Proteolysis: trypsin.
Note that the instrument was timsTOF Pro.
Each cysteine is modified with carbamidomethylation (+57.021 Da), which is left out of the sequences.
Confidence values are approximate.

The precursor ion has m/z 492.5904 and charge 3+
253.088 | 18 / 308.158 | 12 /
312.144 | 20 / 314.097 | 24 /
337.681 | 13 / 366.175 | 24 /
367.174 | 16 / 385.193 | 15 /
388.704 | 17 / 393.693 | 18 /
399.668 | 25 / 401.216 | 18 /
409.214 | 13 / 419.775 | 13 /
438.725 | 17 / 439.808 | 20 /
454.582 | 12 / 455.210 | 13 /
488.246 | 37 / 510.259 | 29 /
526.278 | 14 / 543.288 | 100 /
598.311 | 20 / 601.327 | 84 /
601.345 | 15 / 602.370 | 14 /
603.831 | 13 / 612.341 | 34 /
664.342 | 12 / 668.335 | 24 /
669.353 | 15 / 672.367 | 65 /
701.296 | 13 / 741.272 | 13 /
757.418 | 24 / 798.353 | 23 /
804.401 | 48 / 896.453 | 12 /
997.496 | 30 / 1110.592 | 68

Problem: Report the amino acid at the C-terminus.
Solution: Arginine, i.e. R.

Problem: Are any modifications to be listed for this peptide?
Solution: No, nothing to report.

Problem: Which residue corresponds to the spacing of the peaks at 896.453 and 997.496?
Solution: The peaks are 101.043 apart, matching threonine (T) with residue mass 101.048.

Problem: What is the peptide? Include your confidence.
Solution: DHILTSHALSPER (prob. 99%)

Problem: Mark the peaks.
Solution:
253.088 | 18 unassigned / 308.158 | 12 unassigned /
312.144 | 20 unassigned / 314.097 | 24 unassigned /
337.681 | 13 unassigned / 366.175 | 24 b3 /
367.174 | 16 unassigned / 385.193 | 15 unassigned /
388.704 | 17 unassigned / 393.693 | 18 b7-H2O^2 /
399.668 | 25 unassigned / 401.216 | 18 y3 /
409.214 | 13 unassigned / 419.775 | 13 unassigned /
438.725 | 17 unassigned / 439.808 | 20 unassigned /
454.582 | 12 unassigned / 455.210 | 13 unassigned /
488.246 | 37 y4 / 510.259 | 29 unassigned /
526.278 | 14 unassigned / 543.288 | 100 unassigned /
598.311 | 20 unassigned / 601.327 | 84 y5 /
601.345 | 15 unassigned / 602.370 | 14 unassigned /
603.831 | 13 y11-NH3^2 / 612.341 | 34 y11^2 /
664.342 | 12 unassigned / 668.335 | 24 unassigned /
669.353 | 15 unassigned / 672.367 | 65 y6 /
701.296 | 13 unassigned / 741.272 | 13 unassigned /
757.418 | 24 unassigned / 798.353 | 23 unassigned /
804.401 | 48 b7 / 896.453 | 12 y8 /
997.496 | 30 y9 / 1110.592 | 68 y10

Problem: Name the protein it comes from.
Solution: DUF2336 domain-containing protein (CCNA_02408, A0A0H3CC06), residues 204 to 216.

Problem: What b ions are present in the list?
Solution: b3 and b7.